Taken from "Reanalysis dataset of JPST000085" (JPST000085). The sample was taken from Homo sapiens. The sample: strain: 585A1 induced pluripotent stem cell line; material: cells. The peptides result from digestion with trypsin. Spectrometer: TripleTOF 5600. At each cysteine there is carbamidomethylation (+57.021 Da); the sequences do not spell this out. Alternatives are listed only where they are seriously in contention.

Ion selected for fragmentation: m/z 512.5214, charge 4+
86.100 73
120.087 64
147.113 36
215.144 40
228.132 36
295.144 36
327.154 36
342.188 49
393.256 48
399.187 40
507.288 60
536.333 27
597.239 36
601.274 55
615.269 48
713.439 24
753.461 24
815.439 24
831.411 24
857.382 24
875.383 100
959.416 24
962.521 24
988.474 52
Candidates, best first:
1. HGYTSSLELPDNILNFVK (probable, 90%)
PTMs: none | Molecular formula: C93H143N23O29 | Error: +7.0 ppm | Share of listed intensity explained: 34% | Bonds covered: 6 of 17 | Source protein: Semaphorin-4C (SEMA4C, Q9C0C4) | Protein positions: 378-395 | Species: Homo sapiens | Precursor neutral mass: 2046.056 Da
Peak annotations:
86.100 73 n/a
120.087 64 n/a
147.113 36 y1
215.144 40 n/a
228.132 36 n/a
295.144 36 n/a
327.154 36 n/a
342.188 49 n/a
393.256 48 y3
399.187 40 n/a
507.288 60 y4
536.333 27 n/a
597.239 36 n/a
601.274 55 n/a
615.269 48 n/a
713.439 24 n/a
753.461 24 n/a
815.439 24 n/a
831.411 24 n/a
857.382 24 b8-H2O
875.383 100 b8
959.416 24 n/a
962.521 24 y8
988.474 52 b9